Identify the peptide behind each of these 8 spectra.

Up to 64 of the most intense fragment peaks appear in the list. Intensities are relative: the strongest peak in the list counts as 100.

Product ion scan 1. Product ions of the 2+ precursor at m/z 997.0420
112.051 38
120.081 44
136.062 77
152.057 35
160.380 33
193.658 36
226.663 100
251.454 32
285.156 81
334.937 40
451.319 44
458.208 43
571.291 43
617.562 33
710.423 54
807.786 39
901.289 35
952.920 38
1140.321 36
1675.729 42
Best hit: [Acetyl]-MVGQLSEGAIAAIMQK[TMTpro]
Match confidence: 0.90
Taxon: Homo sapiens | Measured neutral mass: 1992.069 Da
Marked peaks: y1 = 451.319, y3 = 710.423, b4 = 458.208, b5 = 571.291

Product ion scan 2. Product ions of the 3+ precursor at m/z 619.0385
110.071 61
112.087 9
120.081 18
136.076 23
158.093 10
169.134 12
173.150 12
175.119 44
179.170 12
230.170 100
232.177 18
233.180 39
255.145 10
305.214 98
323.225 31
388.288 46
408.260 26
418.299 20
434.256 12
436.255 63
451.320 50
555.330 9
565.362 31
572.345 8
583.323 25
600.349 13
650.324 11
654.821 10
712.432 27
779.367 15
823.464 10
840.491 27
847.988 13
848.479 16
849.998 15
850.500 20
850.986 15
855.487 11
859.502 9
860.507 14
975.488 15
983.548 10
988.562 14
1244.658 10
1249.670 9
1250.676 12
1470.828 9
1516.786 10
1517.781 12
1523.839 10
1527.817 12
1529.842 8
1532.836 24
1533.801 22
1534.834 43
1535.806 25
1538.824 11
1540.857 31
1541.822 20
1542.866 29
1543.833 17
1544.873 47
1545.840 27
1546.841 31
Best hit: [TMTpro]-MFK[TMTpro]QFNK[TMTpro]
Match confidence: 0.99
Taxon: Homo sapiens | Measured neutral mass: 1854.094 Da
Marked peaks: y1 = 451.320, y2 = 565.362, y3 = 712.432, y4 = 840.491, b1 = 436.255, b2 = 583.323, b4²⁺ = 572.345, y4-NH3 = 823.464, a1 = 408.260, a2 = 555.330, immonium F = 120.081, whole tag = 305.214

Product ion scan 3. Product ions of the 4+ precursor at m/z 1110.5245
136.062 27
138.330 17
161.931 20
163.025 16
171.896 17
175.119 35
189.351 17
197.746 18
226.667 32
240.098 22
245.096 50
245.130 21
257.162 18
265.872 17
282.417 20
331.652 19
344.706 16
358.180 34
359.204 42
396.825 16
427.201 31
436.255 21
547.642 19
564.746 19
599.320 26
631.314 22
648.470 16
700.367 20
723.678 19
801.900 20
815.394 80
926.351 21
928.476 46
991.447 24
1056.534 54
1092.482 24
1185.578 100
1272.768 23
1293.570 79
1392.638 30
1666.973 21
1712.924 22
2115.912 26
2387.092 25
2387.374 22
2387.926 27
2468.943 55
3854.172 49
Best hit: [TMTpro]-MYTDIQEPM[Oxidation]LSAAQEQFGGNPFASLVSNTSSGEGSQPSR
Match confidence: 0.90
Taxon: Homo sapiens | Measured neutral mass: 4438.069 Da
Marked peaks: y1 = 175.119, y3 = 359.204, y6 = 631.314, y10 = 991.447, y11 = 1092.482, y13 = 1293.570, y14 = 1392.638, b1 = 436.255, b2 = 599.320, b3 = 700.367, b4 = 815.394, b5 = 928.476, b6 = 1056.534, b7 = 1185.578, internal-PM[Oxidation] = 245.096, internal-PF = 245.130, internal-PM[Oxidation]L = 358.180

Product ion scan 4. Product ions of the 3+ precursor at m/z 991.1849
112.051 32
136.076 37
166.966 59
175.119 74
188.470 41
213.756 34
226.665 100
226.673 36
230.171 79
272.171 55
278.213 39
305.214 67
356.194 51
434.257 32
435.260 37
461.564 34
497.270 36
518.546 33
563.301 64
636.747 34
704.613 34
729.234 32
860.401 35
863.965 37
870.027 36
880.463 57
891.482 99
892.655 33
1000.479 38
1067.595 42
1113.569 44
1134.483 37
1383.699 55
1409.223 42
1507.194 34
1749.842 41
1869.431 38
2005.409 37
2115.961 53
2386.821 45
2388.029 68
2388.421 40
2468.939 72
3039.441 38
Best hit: [TMTpro]-EEVK[TMTpro]EAYMGNVLQGGEGQAPTR
Match confidence: 0.90
Taxon: Homo sapiens | Measured neutral mass: 2970.533 Da
Marked peaks: y1 = 175.119, y10 = 1000.479, y11 = 1113.569, y14 = 1383.699, b1 = 434.257, b2 = 563.301, b10²⁺ = 880.463, y3-NH3 = 356.194, immonium Y = 136.076, whole tag = 305.214

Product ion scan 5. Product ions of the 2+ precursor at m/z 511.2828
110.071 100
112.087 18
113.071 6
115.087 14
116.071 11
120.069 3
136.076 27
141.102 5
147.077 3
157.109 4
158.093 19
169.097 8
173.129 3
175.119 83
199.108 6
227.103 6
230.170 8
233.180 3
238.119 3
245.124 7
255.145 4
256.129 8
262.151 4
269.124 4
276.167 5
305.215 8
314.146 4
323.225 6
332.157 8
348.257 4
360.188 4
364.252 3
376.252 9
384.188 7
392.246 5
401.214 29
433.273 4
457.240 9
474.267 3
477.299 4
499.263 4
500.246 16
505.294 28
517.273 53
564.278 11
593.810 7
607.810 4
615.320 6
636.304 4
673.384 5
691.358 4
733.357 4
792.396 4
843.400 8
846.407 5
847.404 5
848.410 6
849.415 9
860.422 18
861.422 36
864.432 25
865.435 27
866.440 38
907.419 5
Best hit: [TMTpro]-AEPASSR
Match confidence: 0.99
Taxon: Homo sapiens | Measured neutral mass: 1020.551 Da
Marked peaks: y1 = 175.119, y2 = 262.151, y5 = 517.273, b1 = 376.252, b2 = 505.294, b4 = 673.384, y1-H2O = 157.109, y1-NH3 = 158.093, y2-NH3 = 245.124, y3-NH3 = 332.157, y5-H2O = 499.263, y5-NH3 = 500.246, a1 = 348.257, a2 = 477.299, internal-PAS-H2O = 238.119, internal-PAS = 256.129, immonium R-NH3 = 112.087, whole tag = 305.215

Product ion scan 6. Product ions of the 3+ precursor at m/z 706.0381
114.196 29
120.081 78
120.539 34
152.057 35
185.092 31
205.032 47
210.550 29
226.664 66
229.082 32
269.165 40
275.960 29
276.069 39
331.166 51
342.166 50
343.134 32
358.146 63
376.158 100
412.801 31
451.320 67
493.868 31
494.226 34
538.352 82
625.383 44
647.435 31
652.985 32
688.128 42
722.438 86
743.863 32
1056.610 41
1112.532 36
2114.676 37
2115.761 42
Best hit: [Acetyl]-ADLTSVLTSVMFSPSSK[TMTpro]
Match confidence: 0.90
Taxon: Homo sapiens | Measured neutral mass: 2115.092 Da
Marked peaks: y1 = 451.320, y2 = 538.352, y3 = 625.383, y4 = 722.438, b2 = 229.082, b3 = 342.166, immonium F = 120.081

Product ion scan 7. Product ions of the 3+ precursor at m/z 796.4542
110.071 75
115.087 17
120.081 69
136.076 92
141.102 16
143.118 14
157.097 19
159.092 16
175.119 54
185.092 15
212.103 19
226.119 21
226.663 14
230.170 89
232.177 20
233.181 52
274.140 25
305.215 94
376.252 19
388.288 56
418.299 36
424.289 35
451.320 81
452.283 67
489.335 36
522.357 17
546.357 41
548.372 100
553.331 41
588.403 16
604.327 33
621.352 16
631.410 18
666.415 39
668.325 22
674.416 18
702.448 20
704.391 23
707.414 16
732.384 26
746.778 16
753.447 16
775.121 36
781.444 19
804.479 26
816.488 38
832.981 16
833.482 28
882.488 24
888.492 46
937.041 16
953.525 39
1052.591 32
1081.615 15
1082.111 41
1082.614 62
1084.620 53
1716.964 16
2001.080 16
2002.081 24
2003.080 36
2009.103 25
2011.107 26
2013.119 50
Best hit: [TMTpro]-FTISEAVLERLEM[Oxidation]PK[TMTpro]
Match confidence: 0.99
Taxon: Homo sapiens | Measured neutral mass: 2386.341 Da
Marked peaks: y1 = 451.320, y2 = 548.372, b1 = 452.283, b2 = 553.331, b3 = 666.415, b4 = 753.447, b5 = 882.488, b6 = 953.525, b7 = 1052.591, y3-CH4SO = 631.410, a1 = 424.289, parent-CH4SO³⁺ = 775.121, immonium F = 120.081, whole tag = 305.215

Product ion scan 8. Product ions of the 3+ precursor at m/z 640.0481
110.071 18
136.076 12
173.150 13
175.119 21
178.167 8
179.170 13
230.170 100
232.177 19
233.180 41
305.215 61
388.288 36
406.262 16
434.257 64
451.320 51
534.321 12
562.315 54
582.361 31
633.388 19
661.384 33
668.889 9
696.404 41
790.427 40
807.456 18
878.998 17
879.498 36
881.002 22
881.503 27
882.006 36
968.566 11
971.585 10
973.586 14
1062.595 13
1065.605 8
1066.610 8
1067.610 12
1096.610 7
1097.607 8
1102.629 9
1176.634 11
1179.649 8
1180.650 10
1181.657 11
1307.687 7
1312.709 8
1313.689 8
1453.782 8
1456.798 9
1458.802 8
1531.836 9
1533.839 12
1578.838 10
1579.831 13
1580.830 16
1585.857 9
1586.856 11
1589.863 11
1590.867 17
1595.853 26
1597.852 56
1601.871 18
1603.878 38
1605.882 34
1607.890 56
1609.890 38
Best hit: [TMTpro]-EQVEK[TMTpro]NMK[TMTpro]
Match confidence: 0.99
Taxon: Homo sapiens | Measured neutral mass: 1917.122 Da
Marked peaks: y1 = 451.320, y2 = 582.361, y3 = 696.404, b1 = 434.257, b2 = 562.315, b3 = 661.384, b4 = 790.427, b6²⁺ = 668.889, a1 = 406.262, a2 = 534.321, a3 = 633.388, whole tag = 305.215

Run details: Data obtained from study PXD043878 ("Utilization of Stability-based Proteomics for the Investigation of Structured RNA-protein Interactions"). The material is from Homo sapiens. Experimental condition: strain: LNCaP; material: nuclear lysate. Digestion: trypsin. Peptides were fragmented with HCD and the spectra were recorded on Orbitrap Exploris 480.